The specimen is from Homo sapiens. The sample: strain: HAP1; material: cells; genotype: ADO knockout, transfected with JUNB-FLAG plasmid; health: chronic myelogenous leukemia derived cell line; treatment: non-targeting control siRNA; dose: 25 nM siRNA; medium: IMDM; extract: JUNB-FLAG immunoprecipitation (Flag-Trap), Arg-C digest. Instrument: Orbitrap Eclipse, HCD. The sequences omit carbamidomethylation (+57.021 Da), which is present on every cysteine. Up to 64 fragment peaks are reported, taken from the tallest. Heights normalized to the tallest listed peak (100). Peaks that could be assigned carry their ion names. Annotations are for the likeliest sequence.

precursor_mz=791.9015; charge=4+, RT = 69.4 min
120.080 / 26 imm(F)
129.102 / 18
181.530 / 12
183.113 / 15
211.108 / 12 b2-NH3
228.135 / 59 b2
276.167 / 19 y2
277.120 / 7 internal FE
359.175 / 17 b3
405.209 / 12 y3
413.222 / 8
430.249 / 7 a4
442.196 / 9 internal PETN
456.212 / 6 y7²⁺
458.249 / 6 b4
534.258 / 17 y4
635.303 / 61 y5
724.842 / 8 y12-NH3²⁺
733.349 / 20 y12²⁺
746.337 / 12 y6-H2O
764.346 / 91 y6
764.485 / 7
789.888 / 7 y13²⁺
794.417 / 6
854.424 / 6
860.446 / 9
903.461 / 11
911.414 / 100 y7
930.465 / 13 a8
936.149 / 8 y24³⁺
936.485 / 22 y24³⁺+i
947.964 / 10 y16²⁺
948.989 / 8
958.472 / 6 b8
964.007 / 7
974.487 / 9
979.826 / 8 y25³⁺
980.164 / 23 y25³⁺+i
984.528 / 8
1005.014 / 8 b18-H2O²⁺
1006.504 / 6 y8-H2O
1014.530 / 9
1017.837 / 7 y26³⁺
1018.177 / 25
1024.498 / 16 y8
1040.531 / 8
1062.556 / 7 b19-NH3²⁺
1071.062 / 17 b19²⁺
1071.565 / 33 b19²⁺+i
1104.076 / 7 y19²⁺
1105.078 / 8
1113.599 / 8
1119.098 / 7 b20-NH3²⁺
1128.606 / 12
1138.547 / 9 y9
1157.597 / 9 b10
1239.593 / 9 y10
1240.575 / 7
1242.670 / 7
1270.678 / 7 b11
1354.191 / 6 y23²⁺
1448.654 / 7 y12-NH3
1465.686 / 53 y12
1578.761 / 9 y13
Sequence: INMVEELEKALGMKLPETNLFETEETR
Reliability: 99%
Elemental formula: C137H226N34O47S2 | Monoisotopic mass: 3163.5781 Da | Precursor mass error: -0.4 ppm | Matched intensity: 79% | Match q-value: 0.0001 | From protein: Lysine--tRNA ligase (KARS1, Q15046) | Protein positions: 394-420 | Organism: Homo sapiens | Neutral mass: 3163.577 Da